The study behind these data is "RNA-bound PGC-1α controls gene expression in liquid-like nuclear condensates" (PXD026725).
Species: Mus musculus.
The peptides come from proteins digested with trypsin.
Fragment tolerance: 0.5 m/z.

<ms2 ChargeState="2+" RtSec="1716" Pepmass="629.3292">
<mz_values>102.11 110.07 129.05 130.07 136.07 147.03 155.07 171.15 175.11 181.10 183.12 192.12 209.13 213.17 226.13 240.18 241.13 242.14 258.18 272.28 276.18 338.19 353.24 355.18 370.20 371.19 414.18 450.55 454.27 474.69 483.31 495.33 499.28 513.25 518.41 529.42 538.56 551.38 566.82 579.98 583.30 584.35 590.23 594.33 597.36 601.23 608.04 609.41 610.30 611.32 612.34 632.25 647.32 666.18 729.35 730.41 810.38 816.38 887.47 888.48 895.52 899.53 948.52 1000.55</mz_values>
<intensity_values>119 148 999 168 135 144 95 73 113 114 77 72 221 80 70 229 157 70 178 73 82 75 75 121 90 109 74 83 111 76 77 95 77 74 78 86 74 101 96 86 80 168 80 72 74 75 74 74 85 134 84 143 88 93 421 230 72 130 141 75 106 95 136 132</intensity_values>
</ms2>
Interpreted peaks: 147.03 [y1 +K] | 276.18 [y2 +E] | 632.25 [y5 +PC(cam)V] | 729.35 [y6 +P] | 816.38 [y7 +S] | 887.47 [y8 +A] | 1000.55 [y9 +I] | 258.18 [b2 +KE] | 371.19 [b3 +I] | 529.42 [b5 +AS] | 129.05 [y1-H2O] | 240.18 [b2-H2O] | 353.24 [b3-H2O] | 609.41 [b6-NH3] | 414.18 [a4] | 730.41 [y6 M+1] | 888.48 [y8 M+1]
Leading candidate: KEIASPPC(cam)VEK (secure, 99%)
Intensity explained: 42%
Cleavages seen: 7 of 10
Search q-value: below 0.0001
Protein's organism: Mus musculus